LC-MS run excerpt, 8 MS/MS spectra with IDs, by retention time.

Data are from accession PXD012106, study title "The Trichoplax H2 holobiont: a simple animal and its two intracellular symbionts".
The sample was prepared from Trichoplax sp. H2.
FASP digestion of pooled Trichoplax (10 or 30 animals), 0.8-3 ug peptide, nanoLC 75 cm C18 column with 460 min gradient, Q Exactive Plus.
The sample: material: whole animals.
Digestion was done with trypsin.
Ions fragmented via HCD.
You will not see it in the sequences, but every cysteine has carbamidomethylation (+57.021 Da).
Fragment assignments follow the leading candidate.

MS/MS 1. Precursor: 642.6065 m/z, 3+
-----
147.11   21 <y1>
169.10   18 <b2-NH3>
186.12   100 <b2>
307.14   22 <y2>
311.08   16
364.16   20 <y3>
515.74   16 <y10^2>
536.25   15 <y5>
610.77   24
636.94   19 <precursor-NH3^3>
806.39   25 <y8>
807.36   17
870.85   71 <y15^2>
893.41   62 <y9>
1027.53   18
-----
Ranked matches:
1. GKCENCFHSAAQATGCK (very high, 99%)
Order taken from the database: G1-K2, C3-F7, A10-Q12, A13-T14

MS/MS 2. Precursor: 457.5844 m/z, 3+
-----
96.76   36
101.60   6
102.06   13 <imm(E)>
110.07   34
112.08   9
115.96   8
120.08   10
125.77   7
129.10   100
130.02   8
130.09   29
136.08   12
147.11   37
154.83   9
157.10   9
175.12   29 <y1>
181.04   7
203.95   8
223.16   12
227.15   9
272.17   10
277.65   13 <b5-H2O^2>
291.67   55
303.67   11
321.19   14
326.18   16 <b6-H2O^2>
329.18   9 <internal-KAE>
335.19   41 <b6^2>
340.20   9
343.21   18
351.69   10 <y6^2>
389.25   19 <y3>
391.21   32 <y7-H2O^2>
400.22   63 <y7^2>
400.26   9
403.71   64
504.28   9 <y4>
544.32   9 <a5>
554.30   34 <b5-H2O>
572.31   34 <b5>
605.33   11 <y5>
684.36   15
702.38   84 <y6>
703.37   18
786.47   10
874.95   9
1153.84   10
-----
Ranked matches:
1. RKAESPPTDLTR (very high, 99%)
Order taken from the database: R1-S5, L10-T11

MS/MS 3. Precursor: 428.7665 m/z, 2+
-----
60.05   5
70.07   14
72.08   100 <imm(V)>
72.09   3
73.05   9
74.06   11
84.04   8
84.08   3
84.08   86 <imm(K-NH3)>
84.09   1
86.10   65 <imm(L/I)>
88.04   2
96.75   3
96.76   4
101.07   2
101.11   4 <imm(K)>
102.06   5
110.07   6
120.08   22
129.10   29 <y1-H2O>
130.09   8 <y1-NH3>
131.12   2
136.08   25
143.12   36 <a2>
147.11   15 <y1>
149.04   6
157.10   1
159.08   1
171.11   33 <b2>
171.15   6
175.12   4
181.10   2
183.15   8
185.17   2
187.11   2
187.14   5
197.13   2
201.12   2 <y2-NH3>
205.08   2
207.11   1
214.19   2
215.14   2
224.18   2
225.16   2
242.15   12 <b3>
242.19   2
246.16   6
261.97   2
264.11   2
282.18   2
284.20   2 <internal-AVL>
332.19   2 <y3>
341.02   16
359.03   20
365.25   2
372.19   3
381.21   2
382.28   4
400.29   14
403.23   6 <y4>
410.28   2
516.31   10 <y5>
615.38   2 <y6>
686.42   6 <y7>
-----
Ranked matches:
1. VAAVLANAK (very high, 99%)
Order taken from the database: V1-A2, N7-A8

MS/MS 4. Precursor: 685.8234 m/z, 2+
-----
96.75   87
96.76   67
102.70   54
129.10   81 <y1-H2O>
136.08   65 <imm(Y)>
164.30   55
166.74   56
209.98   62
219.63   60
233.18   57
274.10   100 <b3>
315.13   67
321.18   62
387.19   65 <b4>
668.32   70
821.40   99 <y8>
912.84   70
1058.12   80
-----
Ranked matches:
1. SDALYPSNSTTSK (high, 90%)
Order taken from the database: S1-A3, P6-K13

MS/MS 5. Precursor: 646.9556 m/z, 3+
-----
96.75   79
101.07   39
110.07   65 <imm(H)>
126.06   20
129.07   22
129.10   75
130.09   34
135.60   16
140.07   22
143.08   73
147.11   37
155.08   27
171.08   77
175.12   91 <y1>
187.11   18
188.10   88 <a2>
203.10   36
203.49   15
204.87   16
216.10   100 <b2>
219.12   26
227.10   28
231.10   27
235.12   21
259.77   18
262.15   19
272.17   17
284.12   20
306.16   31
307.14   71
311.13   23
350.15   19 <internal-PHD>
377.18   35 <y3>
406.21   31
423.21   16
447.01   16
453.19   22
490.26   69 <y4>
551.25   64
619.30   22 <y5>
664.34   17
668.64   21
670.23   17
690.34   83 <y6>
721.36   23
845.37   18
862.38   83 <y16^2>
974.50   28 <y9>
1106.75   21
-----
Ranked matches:
1. NTGDNNPHDGNIAEISDR (high, 90%)
Order taken from the database: N1-T2, G3-D9, G10-I12, S16-D17
Apparently also in the isolation window: HGEQVLGPEQQQAQVCK/3 at m/z 645.98, with y1 147.11, y2 307.14, y3 406.21, b5 551.25, b6 664.34, b7 721.36

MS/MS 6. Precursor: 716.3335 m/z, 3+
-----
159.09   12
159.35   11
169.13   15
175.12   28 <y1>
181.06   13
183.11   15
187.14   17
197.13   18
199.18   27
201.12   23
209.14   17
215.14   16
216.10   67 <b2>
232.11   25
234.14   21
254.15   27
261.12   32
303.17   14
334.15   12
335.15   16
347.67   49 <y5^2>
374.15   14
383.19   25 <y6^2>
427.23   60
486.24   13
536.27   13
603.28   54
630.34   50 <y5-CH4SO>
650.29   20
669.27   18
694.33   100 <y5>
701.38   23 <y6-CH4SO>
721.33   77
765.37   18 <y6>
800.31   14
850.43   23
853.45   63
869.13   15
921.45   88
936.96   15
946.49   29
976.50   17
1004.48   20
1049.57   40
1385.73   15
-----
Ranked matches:
1. SQPYVGSLGAGSDYAPFM(+15.99)QR (high, 90%)
Order taken from the database: S1-Q2, P3-Y14, P16-Q19

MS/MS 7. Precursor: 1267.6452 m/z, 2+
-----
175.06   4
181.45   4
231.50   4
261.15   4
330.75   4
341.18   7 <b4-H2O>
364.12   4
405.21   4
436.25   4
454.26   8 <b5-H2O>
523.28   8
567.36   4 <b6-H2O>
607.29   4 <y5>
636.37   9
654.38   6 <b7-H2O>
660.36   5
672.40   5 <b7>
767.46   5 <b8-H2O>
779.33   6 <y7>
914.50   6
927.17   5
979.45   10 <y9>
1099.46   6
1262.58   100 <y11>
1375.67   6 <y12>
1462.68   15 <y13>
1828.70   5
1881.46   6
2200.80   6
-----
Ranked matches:
1. SAISLLSLESASIPWSLGDNSCVK (high, 90%)
Order taken from the database: S1-S7, L8-A11, P14-W15, S16-L17, G18-D19, N20-K24

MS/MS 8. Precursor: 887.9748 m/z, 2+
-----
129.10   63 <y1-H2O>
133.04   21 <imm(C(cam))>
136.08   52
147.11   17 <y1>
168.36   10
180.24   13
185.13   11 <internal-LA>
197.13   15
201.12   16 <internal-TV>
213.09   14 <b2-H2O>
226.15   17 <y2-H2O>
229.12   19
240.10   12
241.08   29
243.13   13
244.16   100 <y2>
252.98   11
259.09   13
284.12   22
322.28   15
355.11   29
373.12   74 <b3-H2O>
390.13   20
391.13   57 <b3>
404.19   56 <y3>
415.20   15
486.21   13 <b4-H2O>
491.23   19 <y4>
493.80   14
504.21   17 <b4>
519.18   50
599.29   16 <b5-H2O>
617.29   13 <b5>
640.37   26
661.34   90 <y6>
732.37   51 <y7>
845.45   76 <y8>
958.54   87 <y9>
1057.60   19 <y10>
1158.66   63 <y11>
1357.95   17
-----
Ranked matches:
1. ETCLITVLLAGISCPK (very high, 99%)
Order taken from the database: E1-C3, G11-I12